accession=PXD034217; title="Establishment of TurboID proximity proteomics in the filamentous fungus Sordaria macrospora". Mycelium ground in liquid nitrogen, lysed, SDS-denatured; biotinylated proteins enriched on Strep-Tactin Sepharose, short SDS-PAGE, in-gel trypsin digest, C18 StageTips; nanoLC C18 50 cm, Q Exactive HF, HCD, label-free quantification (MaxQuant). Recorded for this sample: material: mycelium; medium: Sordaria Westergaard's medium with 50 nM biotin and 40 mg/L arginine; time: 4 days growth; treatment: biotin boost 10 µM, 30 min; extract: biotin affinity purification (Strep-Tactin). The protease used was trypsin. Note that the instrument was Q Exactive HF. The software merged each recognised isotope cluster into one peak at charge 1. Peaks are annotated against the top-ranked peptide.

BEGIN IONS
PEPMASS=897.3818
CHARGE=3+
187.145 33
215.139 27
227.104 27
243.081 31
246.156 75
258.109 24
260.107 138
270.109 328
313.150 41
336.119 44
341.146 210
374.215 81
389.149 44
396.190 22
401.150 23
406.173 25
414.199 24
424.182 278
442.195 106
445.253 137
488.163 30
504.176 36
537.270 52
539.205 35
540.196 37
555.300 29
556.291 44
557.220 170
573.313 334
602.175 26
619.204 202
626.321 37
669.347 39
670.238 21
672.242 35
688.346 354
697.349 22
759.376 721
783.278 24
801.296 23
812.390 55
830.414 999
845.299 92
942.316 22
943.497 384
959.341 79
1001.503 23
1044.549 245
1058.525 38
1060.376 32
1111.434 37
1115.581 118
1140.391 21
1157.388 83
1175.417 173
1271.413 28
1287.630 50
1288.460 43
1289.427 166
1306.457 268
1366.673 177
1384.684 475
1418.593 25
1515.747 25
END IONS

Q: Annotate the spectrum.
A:
mz,ion
246.156,y2+
374.215,y3+
445.253,y4+
573.313,y5+
759.376,y7+
830.414,y8+
943.497,y9+
1044.549,y10+
1115.581,y11+
1287.630,y13+
1384.684,y14+
260.107,b2+
389.149,b3+
504.176,b4+
619.204,b5+
845.299,b7+
959.341,b8+
1175.417,b10+
1306.457,b11+
1366.673,y14-H2O+
243.081,b2-NH3+
602.175,b5-NH3+
942.316,b8-NH3+
1289.427,b11-NH3+
187.145,TL-CO internal
215.139,TL internal
227.104,PE internal
258.109,QE internal
270.109,PGD internal
341.146,PEN internal
401.150,DMPG internal
442.195,PENT internal
488.163,QEDD internal
557.220,PENTD internal

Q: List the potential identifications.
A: MQEDDPENTDMPGDATLAADQAQAR
Posterior probability: 0.99
Competing matches: -

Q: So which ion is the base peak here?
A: The peak at m/z 830.414 is the ion y8+, which here means the last 8 residues (AADQAQAR), charge 1+.

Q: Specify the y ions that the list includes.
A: y2, y3, y4, y5, y7, y8, y9, y10, y11, y13 and y14.